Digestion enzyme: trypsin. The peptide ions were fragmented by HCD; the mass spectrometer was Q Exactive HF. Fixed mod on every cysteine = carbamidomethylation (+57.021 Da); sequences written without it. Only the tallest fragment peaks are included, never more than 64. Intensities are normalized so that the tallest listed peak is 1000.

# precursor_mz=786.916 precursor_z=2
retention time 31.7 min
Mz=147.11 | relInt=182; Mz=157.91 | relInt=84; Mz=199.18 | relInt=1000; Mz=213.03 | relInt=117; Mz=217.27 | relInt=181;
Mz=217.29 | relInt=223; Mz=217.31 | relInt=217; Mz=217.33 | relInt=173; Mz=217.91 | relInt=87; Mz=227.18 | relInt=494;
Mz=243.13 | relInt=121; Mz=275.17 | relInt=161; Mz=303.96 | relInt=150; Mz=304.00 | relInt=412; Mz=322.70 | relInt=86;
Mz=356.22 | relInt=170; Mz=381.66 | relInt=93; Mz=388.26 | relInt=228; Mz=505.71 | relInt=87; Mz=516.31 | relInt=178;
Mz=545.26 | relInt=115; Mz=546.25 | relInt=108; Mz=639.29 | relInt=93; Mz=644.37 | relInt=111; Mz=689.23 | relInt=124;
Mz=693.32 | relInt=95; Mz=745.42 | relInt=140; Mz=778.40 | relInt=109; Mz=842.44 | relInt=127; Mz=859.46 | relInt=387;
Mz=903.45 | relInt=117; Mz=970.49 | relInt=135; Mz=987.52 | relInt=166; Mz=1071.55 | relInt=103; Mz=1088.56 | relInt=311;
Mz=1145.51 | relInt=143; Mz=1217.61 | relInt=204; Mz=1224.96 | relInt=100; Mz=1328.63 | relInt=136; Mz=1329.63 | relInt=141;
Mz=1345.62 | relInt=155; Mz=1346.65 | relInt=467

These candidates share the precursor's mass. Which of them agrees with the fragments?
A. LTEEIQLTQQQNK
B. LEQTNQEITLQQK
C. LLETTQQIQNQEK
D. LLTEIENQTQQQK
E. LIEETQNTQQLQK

Final answer: E, LIEETQNTQQLQK. Matched ions (b and y): 3 for A, 4 for B, 5 for C, 4 for D and 13 for E.

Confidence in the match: confident, 99%
Identified fragments:
147.11  y1
199.18  a2
227.18  b2
243.13  IE internal
275.17  y2
356.22  b3
388.26  y3
516.31  y4
644.37  y5
745.42  y6
778.40  parent-NH3^2
842.44  y7-NH3
859.46  y7
970.49  y8-NH3
987.52  y8
1071.55  y9-NH3
1088.56  y9
1217.61  y10
1328.63  y11-H2O
1329.63  y11-NH3
1346.65  y11